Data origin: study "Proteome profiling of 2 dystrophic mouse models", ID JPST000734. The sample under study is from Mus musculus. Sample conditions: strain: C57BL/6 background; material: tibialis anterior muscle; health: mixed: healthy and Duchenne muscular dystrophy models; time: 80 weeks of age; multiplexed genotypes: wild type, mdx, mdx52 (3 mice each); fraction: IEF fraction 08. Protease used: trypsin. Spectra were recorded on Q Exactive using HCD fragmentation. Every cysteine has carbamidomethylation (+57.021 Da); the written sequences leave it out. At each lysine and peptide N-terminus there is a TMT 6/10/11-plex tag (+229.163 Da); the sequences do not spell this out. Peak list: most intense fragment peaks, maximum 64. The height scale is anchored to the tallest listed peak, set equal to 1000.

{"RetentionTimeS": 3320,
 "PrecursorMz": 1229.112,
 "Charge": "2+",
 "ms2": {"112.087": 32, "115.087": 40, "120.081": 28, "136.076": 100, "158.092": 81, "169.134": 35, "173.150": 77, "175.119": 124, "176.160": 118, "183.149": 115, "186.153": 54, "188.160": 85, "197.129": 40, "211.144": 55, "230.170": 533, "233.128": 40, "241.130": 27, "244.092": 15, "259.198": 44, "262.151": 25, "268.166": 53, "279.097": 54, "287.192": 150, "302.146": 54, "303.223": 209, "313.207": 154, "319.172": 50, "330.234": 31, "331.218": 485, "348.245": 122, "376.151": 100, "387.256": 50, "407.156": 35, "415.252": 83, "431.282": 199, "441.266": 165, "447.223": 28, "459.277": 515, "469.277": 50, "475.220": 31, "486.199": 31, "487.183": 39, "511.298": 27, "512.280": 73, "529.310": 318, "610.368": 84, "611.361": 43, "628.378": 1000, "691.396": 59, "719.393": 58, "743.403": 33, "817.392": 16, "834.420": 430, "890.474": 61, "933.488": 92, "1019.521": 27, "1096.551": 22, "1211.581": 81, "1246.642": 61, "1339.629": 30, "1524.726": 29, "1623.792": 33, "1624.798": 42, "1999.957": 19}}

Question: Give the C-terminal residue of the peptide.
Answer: R, that is, arginine.

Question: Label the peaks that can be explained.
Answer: y6 628.378; tag ion 230.170; b2 459.277; b1 331.218; b5 834.420; y5 529.310; a1 303.223; a2 431.282; b2-18 441.266; y1 175.119; int(PI-28) 183.149; imm Y 136.076; int(PYD) 376.151; b6 933.488; y6-18 610.368; b8 1211.581; y1-17 158.092; y5-17 512.280; y8 890.474; y11 1246.642; a4 691.396; b4 719.393; int(PI) 211.144; y3-17 302.146; int(YD) 279.097; int(PIG) 268.166; y3 319.172; y14 13C 1624.798; int(VP) 197.129; int(VP-28) 169.134; int(YDQ) 407.156; y7 743.403; y14 1623.792; imm R-17 112.087; int(PYDV) 475.220; b9 1339.629; y13 1524.726; imm F 120.081; y9 1019.521; y5-18 511.298; y2 262.151; b7 1096.551; b5-17 817.392; int(DQ) 244.092

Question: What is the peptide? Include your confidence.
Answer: TQPYDVYDQVEFDVPIGSR (confidence 0.99)

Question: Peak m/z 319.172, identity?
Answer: m/z 319.172 is due to y3, that is, the last 3 residues (GSR), charge 1+.